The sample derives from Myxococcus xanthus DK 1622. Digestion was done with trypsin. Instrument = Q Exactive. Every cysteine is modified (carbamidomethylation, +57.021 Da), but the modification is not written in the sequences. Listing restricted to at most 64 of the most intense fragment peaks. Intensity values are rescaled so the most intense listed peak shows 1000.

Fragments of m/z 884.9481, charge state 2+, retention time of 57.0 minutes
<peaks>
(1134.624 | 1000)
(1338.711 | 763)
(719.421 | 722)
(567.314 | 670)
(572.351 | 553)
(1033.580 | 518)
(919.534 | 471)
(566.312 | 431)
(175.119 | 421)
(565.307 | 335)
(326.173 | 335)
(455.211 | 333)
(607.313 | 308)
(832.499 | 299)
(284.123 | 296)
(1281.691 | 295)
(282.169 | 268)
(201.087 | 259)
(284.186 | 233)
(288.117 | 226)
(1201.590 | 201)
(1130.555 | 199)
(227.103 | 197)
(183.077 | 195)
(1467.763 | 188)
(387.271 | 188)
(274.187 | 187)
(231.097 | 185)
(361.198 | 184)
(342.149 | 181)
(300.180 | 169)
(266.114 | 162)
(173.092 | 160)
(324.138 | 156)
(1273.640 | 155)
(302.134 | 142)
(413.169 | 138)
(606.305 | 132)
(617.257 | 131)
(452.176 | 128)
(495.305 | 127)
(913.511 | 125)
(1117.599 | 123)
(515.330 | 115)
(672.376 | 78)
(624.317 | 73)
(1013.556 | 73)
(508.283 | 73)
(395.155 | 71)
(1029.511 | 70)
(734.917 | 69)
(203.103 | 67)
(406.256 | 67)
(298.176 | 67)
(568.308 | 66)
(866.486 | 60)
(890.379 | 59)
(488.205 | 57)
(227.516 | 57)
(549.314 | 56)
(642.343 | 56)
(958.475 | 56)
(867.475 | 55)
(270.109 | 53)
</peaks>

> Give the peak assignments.
y1 175.119 | y2 274.187 | y3 387.271 | y4 515.330 | y5 572.351 | y6 719.421 | y7 832.499 | y8 919.534 | y9 1033.580 | y10 1134.624 | y11 1281.691 | y12 1338.711 | y13 1467.763 | b2 201.087 | b3 302.134 | y9-H2O²⁺ 508.283 | y10-NH3 1117.599 | b2-H2O 183.077 | b3-H2O 284.123 | b4-H2O 413.169 | b6-H2O 617.257 | a2 173.092 | internal TE-CO 203.103 | internal TE 231.097 | internal TEG-H2O 270.109 | internal TEG 288.117

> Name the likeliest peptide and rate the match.
EATEGFTNSLFGQIVR
Match probability: 0.99

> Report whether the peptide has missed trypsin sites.
None.